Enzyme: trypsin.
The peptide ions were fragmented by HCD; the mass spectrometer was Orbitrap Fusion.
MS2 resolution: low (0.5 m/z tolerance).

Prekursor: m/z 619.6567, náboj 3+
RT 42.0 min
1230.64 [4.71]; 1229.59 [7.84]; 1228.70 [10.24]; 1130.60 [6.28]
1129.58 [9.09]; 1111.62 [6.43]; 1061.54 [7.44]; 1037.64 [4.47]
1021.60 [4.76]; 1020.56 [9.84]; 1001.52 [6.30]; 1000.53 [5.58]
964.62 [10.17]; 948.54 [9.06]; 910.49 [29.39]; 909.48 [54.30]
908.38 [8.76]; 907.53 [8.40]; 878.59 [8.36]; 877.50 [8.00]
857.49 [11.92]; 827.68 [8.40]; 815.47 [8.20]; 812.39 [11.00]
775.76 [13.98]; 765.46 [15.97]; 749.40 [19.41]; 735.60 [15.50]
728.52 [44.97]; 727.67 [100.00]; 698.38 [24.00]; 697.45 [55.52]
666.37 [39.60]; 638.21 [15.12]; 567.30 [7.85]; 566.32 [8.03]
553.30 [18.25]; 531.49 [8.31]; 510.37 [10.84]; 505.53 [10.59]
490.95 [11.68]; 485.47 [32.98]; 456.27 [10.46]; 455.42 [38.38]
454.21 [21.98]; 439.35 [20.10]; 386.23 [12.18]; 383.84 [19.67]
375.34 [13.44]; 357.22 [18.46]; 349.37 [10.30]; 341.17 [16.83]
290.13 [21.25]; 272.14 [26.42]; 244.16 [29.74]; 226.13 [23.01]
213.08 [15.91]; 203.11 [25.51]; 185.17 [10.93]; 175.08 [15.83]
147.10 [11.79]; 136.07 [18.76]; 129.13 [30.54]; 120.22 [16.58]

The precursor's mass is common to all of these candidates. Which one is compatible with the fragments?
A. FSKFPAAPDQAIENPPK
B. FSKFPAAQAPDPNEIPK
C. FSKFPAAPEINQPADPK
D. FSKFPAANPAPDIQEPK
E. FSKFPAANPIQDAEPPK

Option B. The matched b and y ions number 10 for A, 15 for B, 6 for C, 6 for D and 7 for E.

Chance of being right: 0.99
Fragment matches: 129.13: y1-H2O; 147.10: y1; 226.13: y2-H2O; 244.16: y2; 349.37: y6++; 357.22: y3; 375.34: b7++; 439.35: b8++; 455.42: y8++; 490.95: y9++; 510.37: b4; 697.45: y6; 698.38: y6 iso1; 749.40: b7; 812.39: y7; 877.50: b8; 909.48: y8; 910.49: y8 iso1; 948.54: b9